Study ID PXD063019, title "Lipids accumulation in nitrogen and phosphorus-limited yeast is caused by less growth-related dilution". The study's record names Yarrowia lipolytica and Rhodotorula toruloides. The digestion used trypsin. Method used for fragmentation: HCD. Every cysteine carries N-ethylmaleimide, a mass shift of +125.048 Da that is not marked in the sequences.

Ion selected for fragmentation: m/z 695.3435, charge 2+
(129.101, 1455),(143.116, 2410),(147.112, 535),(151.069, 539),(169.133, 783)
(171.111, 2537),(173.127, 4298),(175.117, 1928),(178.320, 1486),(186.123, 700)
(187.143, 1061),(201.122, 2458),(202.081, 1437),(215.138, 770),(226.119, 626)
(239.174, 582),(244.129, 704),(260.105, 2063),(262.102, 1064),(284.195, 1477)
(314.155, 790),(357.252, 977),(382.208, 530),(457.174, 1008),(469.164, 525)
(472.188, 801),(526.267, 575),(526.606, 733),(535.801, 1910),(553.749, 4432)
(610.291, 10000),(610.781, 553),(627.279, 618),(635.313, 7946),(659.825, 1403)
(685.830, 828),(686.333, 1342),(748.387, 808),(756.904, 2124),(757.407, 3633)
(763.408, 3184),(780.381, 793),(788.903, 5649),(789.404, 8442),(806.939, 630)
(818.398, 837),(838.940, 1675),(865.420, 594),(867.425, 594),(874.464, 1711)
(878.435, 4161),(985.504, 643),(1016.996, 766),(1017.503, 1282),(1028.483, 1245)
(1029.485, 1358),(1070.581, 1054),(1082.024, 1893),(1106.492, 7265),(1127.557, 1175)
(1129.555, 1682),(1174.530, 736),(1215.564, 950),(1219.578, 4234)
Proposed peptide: AVICDKPTFDR
Conf.: firm
Modifications: only the fixed ones
Chemical formula: C61H96N16O19S
Error: -2.4 ppm
Explained intensity: 46%
Bond coverage: 7 of 10
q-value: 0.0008
Measured neutral mass: 1388.672 Da
Stretches of unproven order: P7-D10
Fragment matches: y1 +R = 175.117, y5 = 635.313, y6 +K = 763.408, y6 2+ = 382.208, y7 +D = 878.435, y8 +C = 1106.492, y8 2+ = 553.749, y9 +I = 1219.578, y9 2+ = 610.291, y10 2+ +V = 659.825, b2 +AV = 171.111, b3 +I = 284.195, b5 +CD = 627.279, b10 = 1215.564, a2 = 143.116, parent-H2O 2+ = 686.333, internal DK = 244.129, internal ICD = 457.174, internal CDK = 472.188